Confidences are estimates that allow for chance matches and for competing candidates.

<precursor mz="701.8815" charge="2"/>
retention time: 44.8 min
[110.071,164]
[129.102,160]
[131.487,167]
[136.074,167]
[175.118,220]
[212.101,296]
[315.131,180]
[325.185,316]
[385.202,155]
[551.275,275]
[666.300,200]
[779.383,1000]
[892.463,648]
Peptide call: VSPNLLIDSSTTR
ID confidence: 0.90
Runners-up: none in contention
Modified residues: none
Error: +1.5 ppm
Matched intensity: 75%
Bonds covered: 5 of 12
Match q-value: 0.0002
Protein's organism: Saccharomyces cerevisiae
Measured neutral mass: 1401.748 Da
Order not shown by the fragments: V1-L5, S9-T12
Peak labels: y7 at 779.383; y8 at 892.463; internal-PNL at 325.185; internal-PN at 212.101; y5 at 551.275; y1 at 175.118; y6 at 666.300

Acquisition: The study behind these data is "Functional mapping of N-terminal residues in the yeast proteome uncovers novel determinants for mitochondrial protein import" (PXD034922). Species sampled: Saccharomyces cerevisiae. Experimental condition: strain: BY4741; material: cells; genotype: ARD1-protein A tagged; treatment: bait Ard1p (NatA); extract: IgG affinity purification of translating ribosomes (sel-TRAP). Digestion protease: trypsin. Measured on Q Exactive (HCD).